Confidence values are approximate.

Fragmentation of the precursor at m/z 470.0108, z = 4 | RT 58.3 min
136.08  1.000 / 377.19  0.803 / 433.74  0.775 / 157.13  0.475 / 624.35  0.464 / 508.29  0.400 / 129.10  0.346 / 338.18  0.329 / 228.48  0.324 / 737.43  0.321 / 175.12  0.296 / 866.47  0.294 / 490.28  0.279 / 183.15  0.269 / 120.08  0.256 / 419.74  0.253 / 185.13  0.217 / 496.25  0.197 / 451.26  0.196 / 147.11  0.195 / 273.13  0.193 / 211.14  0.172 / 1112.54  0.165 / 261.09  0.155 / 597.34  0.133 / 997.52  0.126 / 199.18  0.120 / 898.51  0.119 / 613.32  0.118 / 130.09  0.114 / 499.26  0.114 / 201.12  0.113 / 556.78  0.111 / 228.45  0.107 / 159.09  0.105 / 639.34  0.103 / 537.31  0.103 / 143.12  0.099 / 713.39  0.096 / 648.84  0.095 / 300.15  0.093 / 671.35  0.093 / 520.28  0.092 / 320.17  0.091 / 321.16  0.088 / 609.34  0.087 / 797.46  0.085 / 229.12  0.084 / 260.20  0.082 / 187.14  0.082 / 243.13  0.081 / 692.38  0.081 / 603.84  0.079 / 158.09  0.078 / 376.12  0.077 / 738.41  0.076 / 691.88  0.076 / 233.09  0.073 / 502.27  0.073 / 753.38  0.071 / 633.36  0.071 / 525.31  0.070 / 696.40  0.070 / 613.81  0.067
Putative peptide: IRMTHNLLLNYGLYR (confident)
Error: -0.0 ppm
Matched intensity: 42%
Bond coverage: 9 of 14
Neutral mass: 1876.014 Da
Order not shown by the fragments: I1-H5, L9-N10
What each peak is: 136.08 -> immonium Y | 377.19 -> b6²⁺ | 433.74 -> b7²⁺ | 508.29 -> y4 | 338.18 -> y2 | 175.12 -> y1 | 866.47 -> b7 | 490.28 -> b8²⁺ | 451.26 -> y3 | 639.34 -> b5 | 671.35 -> y5 | 320.17 -> b5²⁺ | 321.16 -> y2-NH3 | 603.84 -> b10²⁺ | 158.09 -> y1-NH3 | 233.09 -> int(MT) | 753.38 -> b6
Apparently also in the isolation window: LALDMEISAYRK, 3+, precursor 470.59. Ions: 147.11 -> y1 | 185.13 -> b2 | 537.31 -> y4 | 624.35 -> y5 | 737.43 -> y6 | 1112.54 -> y9

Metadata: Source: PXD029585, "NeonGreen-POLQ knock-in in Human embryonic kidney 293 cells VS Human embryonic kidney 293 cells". Derived from Homo sapiens. Recorded for this sample: strain: HEK-293T; material: nuclear extract; extract: mNeonGreen-Trap immunoprecipitation. Digestion: trypsin. The peptide ions were fragmented by HCD; the mass spectrometer was Orbitrap Exploris 480.